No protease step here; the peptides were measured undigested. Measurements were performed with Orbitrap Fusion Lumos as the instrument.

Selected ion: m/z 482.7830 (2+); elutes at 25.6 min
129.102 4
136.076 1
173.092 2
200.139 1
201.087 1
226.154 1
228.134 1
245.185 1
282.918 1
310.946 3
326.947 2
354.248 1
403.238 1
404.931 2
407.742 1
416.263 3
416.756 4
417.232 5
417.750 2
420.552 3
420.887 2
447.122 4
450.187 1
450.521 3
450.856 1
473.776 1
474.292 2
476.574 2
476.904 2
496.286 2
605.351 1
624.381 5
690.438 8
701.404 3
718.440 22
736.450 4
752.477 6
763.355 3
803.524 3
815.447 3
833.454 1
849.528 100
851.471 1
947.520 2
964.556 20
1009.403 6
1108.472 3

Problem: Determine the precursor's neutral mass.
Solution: It comes to 963.551 Da, via (m/z − 1.00728) × 2.

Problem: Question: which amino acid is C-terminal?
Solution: L/I = leucine or isoleucine.

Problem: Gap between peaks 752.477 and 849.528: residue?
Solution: The spacing of 97.051 matches proline (P), whose residue mass is 97.053.

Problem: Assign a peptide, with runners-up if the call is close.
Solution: DPKKHNLL, probability 0.99

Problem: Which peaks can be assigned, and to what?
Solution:
849.528: y7
964.556: prec
752.477: y6
417.232: b7^2
624.381: y5
416.756: y7-NH3^2
815.447: b7-H2O
496.286: y4
833.454: b7
245.185: y2
226.154: PK internal
354.248: PKK internal
473.776: prec-H2O^2
605.351: PKKHN internal
228.134: NL internal
200.139: NL-CO internal

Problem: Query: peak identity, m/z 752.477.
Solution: The ion y6 gives the peak at m/z 752.477; it corresponds to the last 6 residues (KKHNLL), charge 1+.